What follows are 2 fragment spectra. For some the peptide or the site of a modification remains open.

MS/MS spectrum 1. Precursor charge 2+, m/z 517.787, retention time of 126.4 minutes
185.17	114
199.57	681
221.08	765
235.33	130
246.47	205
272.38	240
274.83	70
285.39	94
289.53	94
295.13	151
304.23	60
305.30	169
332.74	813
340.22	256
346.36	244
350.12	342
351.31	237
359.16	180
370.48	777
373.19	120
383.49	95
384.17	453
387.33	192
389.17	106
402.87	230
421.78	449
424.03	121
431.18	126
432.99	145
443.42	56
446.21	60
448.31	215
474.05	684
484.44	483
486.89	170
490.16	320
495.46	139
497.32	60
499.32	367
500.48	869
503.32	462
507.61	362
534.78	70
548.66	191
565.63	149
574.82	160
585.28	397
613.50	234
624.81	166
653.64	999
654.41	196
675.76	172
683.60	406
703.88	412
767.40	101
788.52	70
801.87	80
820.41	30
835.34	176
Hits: unknown

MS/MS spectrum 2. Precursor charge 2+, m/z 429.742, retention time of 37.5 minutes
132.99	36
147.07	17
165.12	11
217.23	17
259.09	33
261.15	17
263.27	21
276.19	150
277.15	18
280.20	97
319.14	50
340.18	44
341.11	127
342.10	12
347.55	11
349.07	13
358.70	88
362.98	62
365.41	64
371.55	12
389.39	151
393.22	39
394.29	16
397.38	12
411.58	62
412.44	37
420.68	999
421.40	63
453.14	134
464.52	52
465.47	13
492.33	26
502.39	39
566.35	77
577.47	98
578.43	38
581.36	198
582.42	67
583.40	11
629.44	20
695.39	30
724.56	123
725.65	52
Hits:
  QPMILEK [85%]
  something else [15%]
Share of listed intensity explained: 51%
Backbone bonds with an ion: 3 of 6
Fragment annotation: 259.09 [y2-NH3], 276.19 [y2], 340.18 [b3-NH3], 389.39 [y3], 420.68 [precursor-H2O 2+], 453.14 [b4-NH3], 502.39 [y4], 566.35 [b5-NH3], 695.39 [b6-NH3]

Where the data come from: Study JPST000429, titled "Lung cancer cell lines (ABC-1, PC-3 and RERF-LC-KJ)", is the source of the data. Sampled organism(s): Homo sapiens. Whole-cell proteome, label-free LC-MS/MS on an LTQ Orbitrap; samples apparently fractionated before analysis. Protein cleavage by trypsin. Measured on LTQ Orbitrap (CID). Fragment tolerance: 0.5 m/z.